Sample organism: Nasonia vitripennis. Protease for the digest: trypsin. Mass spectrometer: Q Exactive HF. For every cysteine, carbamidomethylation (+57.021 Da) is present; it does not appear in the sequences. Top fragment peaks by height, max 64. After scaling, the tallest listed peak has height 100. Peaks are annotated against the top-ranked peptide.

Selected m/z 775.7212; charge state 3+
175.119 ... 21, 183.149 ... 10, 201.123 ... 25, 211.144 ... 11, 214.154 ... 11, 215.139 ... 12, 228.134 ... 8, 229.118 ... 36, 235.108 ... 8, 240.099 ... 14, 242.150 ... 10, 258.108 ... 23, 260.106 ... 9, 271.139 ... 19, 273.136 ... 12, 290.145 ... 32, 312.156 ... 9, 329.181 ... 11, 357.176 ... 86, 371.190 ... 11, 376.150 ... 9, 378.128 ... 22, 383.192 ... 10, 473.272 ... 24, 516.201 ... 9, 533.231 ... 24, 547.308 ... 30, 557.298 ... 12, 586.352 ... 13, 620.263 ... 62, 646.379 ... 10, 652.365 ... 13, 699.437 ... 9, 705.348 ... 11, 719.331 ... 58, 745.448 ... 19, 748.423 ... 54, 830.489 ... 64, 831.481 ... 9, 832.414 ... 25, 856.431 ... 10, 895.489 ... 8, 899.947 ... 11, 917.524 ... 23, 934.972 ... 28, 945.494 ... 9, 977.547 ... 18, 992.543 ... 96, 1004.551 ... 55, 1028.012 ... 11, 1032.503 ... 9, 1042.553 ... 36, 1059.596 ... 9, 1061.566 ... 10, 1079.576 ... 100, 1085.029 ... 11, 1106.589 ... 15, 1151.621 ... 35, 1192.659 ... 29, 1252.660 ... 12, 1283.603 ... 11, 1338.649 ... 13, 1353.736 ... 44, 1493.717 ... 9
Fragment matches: 175.12 -> y1 +R, 290.15 -> y2 +D, 533.23 -> y5 +GAD, 620.26 -> y6 +S, 719.33 -> y7 +V, 832.41 -> y8 +I, 945.49 -> y9 +L, 1042.55 -> y10 +P, 1353.74 -> y13 +PTL, 934.97 -> y17^2+, 1028.01 -> y18^2+ +W, 1085.03 -> y19^2+ +N, 271.14 -> b3 +GVN, 1283.60 -> b11, 516.20 -> y5-17
Ranked matches:
1. GVNWACFHPTLPLIVSGADDR - very strong
Modifications: only the fixed ones | Formula: C104H157N29O30S | Mass error: +2.0 ppm | Intensity explained: 27% | Bond coverage: 12 of 20 | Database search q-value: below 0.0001 | From protein: Coatomer subunit alpha (A0A7M7H8T3) | Protein's organism: Nasonia vitripennis
Probably mixed in: LAMQEFMILPTGAK [z=2] - 473.27 -> y5, 586.35 -> y6, 699.44 -> y7, 977.55 -> y9, 1106.59 -> y10